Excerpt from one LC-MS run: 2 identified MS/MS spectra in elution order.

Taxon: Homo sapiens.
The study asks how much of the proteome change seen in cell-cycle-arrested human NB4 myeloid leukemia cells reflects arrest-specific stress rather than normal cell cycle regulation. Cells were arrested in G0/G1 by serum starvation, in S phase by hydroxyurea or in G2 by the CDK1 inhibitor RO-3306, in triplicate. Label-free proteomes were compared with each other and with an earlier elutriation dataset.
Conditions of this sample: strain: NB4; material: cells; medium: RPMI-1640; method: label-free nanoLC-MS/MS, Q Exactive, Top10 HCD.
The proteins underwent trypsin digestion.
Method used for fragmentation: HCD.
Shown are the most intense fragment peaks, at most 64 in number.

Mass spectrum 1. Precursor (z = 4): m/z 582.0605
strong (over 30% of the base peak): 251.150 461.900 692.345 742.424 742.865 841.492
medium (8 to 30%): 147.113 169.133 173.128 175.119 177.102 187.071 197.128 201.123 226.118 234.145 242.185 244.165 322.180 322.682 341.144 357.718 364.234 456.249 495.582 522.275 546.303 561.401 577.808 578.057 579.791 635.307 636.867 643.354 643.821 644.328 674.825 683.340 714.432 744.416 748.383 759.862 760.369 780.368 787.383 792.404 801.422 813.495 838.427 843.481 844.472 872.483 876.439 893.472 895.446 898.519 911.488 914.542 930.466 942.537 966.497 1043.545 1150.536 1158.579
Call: FLREPVVTPQDLEGPGRAESK
Match confidence: confident
Assignments:
y1 147.11
int(PV-CO) 169.13
int(VT-CO) 173.13
int(EG) 187.07
int(PV) 197.13
int(VT) 201.12
int(PQ) 226.12
y2 234.15
b5^2 322.18
int(PQD) 341.14
y13^3 461.90
y14^3 495.58
y10^2 522.28
b4 546.30
p-NH3^4 577.81
p-NH3^4 13C 578.06
y11^2 579.79
y12-NH3^2 635.31
b5 643.35
y12^2 643.82
y12^2 13C 644.33
y13-H2O^2 683.34
y13^2 692.35
a6 714.43
b6 742.42
y14^2 742.87
y15^2 792.40
y8 801.42
a7 813.50
b7 841.49
a8 914.54
y9 930.47
b8 942.54
y10 1043.55
y11 1158.58

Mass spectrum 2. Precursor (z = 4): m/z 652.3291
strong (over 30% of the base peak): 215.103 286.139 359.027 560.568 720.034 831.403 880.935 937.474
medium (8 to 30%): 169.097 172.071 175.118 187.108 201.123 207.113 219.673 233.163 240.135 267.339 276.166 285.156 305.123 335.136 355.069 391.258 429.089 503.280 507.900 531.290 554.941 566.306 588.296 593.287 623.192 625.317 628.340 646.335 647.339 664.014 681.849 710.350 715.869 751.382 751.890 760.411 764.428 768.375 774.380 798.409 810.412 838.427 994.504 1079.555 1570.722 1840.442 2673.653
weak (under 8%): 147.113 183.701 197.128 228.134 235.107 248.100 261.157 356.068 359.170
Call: VDAYGNLLVC[Carbamidomethyl]AHGFNFIRGPETR
Match confidence: confident
Assignments:
int(GN) 172.07
y1 175.12
a2 187.11
int(AY-CO) 207.11
b2 215.10
int(NL) 228.13
int(AY) 235.11
y2 276.17
int(GNL) 285.16
b3 286.14
int(YGN) 335.14
y16^3 625.32
y11^2 647.34
y12^2 715.87
y19^3 720.03
y13^2 751.38
y13^2 13C 751.89
y20^3 774.38
y14^2 831.40
y15^2 880.94
y16^2 937.47
y19^2 1079.56